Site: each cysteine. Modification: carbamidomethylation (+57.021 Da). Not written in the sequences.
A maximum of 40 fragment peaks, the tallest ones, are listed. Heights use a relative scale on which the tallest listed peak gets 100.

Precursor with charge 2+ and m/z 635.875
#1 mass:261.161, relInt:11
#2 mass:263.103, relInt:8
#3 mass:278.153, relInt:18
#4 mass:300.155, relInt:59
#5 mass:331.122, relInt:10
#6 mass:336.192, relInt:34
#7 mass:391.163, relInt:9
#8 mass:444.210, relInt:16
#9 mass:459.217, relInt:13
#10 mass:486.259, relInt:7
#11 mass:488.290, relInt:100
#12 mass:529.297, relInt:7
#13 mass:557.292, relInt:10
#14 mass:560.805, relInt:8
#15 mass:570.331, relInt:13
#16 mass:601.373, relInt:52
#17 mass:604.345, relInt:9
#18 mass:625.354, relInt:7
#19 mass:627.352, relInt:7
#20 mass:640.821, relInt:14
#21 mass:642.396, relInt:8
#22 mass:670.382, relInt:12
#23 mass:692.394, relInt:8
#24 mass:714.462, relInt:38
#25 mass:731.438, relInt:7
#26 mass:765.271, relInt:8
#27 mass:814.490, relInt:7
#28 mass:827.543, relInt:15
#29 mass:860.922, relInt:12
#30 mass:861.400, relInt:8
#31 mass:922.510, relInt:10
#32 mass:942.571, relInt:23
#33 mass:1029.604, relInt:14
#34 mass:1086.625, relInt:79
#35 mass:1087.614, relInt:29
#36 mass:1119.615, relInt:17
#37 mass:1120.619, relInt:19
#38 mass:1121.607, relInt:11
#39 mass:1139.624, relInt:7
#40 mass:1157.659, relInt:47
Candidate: IAGSDLILPLMK
Match probability: 99%
PTMs: none | Monoisotopic mass: 1269.7366 Da | Source protein: Glycosyl transferase, WecB/TagA/CpsF family (MXAN_7451, Q1CVL7) | Residues: 101-112 | Organism: Myxococcus xanthus | Measured neutral mass: 1269.735 Da | Residues the ladder does not order: P9-L10, M11-K12
Peak assignments:
#1 mass:261.161, relInt:11, label:unassigned
#2 mass:263.103, relInt:8, label:unassigned
#3 mass:278.153, relInt:18, label:y2+
#4 mass:300.155, relInt:59, label:unassigned
#5 mass:331.122, relInt:10, label:unassigned
#6 mass:336.192, relInt:34, label:unassigned
#7 mass:391.163, relInt:9, label:unassigned
#8 mass:444.210, relInt:16, label:b5+
#9 mass:459.217, relInt:13, label:unassigned
#10 mass:486.259, relInt:7, label:unassigned
#11 mass:488.290, relInt:100, label:y4+
#12 mass:529.297, relInt:7, label:a6+
#13 mass:557.292, relInt:10, label:b6+
#14 mass:560.805, relInt:8, label:unassigned
#15 mass:570.331, relInt:13, label:y11-H2O++
#16 mass:601.373, relInt:52, label:y5+
#17 mass:604.345, relInt:9, label:unassigned
#18 mass:625.354, relInt:7, label:unassigned
#19 mass:627.352, relInt:7, label:unassigned
#20 mass:640.821, relInt:14, label:unassigned
#21 mass:642.396, relInt:8, label:unassigned
#22 mass:670.382, relInt:12, label:b7+
#23 mass:692.394, relInt:8, label:unassigned
#24 mass:714.462, relInt:38, label:y6+
#25 mass:731.438, relInt:7, label:unassigned
#26 mass:765.271, relInt:8, label:unassigned
#27 mass:814.490, relInt:7, label:unassigned
#28 mass:827.543, relInt:15, label:y7+
#29 mass:860.922, relInt:12, label:unassigned
#30 mass:861.400, relInt:8, label:unassigned
#31 mass:922.510, relInt:10, label:unassigned
#32 mass:942.571, relInt:23, label:y8+
#33 mass:1029.604, relInt:14, label:y9+
#34 mass:1086.625, relInt:79, label:y10+
#35 mass:1087.614, relInt:29, label:unassigned
#36 mass:1119.615, relInt:17, label:unassigned
#37 mass:1120.619, relInt:19, label:unassigned
#38 mass:1121.607, relInt:11, label:unassigned
#39 mass:1139.624, relInt:7, label:unassigned
#40 mass:1157.659, relInt:47, label:y11+

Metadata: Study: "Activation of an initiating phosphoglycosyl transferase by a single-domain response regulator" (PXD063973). The sample analysed here came from Myxococcus xanthus DK 1622. Recorded for this sample: strain: DK1622 background; material: cells. Proteins were cut into peptides with trypsin. Precursors were fragmented using HCD; instrument: Orbitrap Exploris 480.